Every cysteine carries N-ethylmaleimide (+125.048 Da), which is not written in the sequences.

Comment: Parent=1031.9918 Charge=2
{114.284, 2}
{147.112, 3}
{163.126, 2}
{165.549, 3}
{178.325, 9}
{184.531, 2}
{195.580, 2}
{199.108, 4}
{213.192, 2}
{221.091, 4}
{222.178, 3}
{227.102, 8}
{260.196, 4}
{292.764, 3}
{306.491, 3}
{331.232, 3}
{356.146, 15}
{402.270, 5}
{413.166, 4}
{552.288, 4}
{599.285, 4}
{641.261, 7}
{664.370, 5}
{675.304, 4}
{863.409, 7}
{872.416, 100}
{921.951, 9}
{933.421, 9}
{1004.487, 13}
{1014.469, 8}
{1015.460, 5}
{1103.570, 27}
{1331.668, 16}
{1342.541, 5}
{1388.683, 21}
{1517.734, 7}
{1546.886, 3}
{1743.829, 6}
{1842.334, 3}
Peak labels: 147.112 = y1, 260.196 = y2, 331.232 = y3, 402.270 = y4, 664.370 = y6, 1103.570 = y10, 552.288 = y10++, 1331.668 = y12, 1388.683 = y13, 1517.734 = y14, 1743.829 = y16, 872.416 = y16++, 921.951 = y17++, 221.091 = b2, 675.304 = b6, 863.409 = y16-H2O++, 199.108 = internal PE-CO, 227.102 = internal PE, 356.146 = internal PEE, 413.166 = internal PEEG, 641.261 = internal PEEGPM
Plausible peptides:
1) YGVPEEGPMPNEVFDAALK, probability 0.99
PTMs: none; Formula: C93H139N21O30S; Monoisotopic mass: 2061.9717 Da; Mass error: -1.3 ppm; Cleavages seen: 11 of 18; Source protein: Alpha beta-hydrolase (FGENESH: predicted gene_1.380, A0A0K3C4H6); Taxon: Rhodotorula toruloides

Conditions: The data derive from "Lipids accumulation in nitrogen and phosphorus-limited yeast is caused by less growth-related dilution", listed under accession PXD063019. The study covers Yarrowia lipolytica and Rhodotorula toruloides. Sample conditions: strain: IFO0880; material: cells; method: label-free data-dependent acquisition, Orbitrap Fusion Lumos. The digesting enzyme was trypsin. MS/MS fragmentation: HCD.